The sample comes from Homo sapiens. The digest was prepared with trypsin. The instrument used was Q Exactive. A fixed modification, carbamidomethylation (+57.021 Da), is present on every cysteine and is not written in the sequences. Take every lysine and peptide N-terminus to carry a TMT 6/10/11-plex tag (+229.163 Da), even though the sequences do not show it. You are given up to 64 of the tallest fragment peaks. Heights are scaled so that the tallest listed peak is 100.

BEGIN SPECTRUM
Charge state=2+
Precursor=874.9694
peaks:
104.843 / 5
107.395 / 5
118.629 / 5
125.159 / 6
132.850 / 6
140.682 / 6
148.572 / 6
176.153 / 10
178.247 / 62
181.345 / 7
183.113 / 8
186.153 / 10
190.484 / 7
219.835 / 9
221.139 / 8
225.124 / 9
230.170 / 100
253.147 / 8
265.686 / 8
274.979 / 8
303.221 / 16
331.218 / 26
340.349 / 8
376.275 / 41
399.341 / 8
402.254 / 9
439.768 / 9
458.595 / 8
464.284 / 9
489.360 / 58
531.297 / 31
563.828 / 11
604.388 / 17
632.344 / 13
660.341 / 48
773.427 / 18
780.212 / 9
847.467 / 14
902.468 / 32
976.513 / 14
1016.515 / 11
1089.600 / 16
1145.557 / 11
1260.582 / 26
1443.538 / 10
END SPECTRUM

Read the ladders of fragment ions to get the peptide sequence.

Neutral precursor mass: 1747.924 Da, from m/z 874.9694 at charge 2+.

y ions, from the C-terminus, starting at water plus a proton (19.018):
y1 376.275: +357.257 = K(+229.16)
y2 489.360: +113.085 = L/I
y3 604.388: +115.028 = D
y5 847.467: +243.079 = perhaps D + Q, or E + N (order unknown)
y6 976.513: +129.046 = E
y7 1089.600: +113.087 = L/I
MH+ minus the last y ion: 659.33 = residues left unassigned

b ladder as read from the N-terminus, with a proton (1.007) as the base:
b1 331.218: +330.211 = T with the terminal +229.16
b2 402.254: +71.036 = A
b3 531.297: +129.043 = E
b4 660.341: +129.044 = E
b5 773.427: +113.086 = L/I
b6 902.468: +129.041 = E
b7 1016.515: +114.047 = N
b8 1145.557: +129.042 = E
b9 1260.582: +115.025 = D
Remainder from the last b ion to MH+ minus water: 470.34 = perhaps K(+229.16) + L/I (order unknown)

Peptide match TAEELENEDLK; calc. mass 1747.925 Da. Note that the steps do not separate L from I.

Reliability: high
Interpreted peaks: 230.170 [whole tag]; 303.221 [a1]; 331.218 [b1]; 376.275 [y1]; 402.254 [b2]; 489.360 [y2]; 531.297 [b3]; 604.388 [y3]; 632.344 [a4]; 660.341 [b4]; 773.427 [b5]; 847.467 [y5]; 902.468 [b6]; 976.513 [y6]; 1016.515 [b7]; 1089.600 [y7]; 1145.557 [b8]; 1260.582 [b9]